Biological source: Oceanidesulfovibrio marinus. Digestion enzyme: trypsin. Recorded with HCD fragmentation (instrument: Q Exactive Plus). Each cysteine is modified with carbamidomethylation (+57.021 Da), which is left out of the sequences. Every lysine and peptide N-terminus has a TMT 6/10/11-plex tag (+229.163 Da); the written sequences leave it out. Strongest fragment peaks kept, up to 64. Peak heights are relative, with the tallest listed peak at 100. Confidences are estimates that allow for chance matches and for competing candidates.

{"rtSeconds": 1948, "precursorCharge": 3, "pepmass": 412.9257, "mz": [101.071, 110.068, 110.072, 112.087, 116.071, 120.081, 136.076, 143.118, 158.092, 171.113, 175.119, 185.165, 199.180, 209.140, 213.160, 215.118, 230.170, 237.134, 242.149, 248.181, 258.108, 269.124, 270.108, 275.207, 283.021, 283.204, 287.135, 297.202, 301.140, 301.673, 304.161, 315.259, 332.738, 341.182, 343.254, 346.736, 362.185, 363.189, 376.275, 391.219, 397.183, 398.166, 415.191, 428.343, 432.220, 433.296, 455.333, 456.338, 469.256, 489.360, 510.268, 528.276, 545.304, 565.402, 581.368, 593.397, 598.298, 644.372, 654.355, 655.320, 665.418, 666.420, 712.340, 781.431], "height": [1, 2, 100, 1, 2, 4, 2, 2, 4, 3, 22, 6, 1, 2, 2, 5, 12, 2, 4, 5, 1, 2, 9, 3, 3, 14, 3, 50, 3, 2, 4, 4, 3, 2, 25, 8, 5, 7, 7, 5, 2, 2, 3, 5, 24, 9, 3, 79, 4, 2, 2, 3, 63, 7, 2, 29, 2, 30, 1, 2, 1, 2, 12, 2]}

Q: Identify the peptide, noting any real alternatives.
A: LLHVLQER, 0.99

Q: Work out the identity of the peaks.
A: Imm-H at 110.072; b2+ at 456.338; y4+ at 545.304; b3++ at 297.202; y5+ at 644.372; b3+ at 593.397; b1+ at 343.254; y3+ at 432.220; y1+ at 175.119; intact tag at 230.170; b4++ at 346.736; a3+ at 565.402; int(VL-CO) at 185.165; a2+ at 428.343; y6++ at 391.219; int(LQ) at 242.149; y2+ at 304.161; a1+ at 315.259; y1-NH3+ at 158.092; y2-NH3+ at 287.135; y4-NH3+ at 528.276; y3-NH3+ at 415.191; y6+ at 781.431; int(HV-CO) at 209.140; int(HV) at 237.134; int(VL) at 213.160; int(QE) at 258.108; Imm-Q at 101.071; Imm-R-NH3 at 112.087

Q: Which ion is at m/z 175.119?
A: The ion at m/z 175.119 is y1+, corresponding to the last residue (R), charge 1+.

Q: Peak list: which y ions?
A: y1, y2, y3, y4, y5 and y6.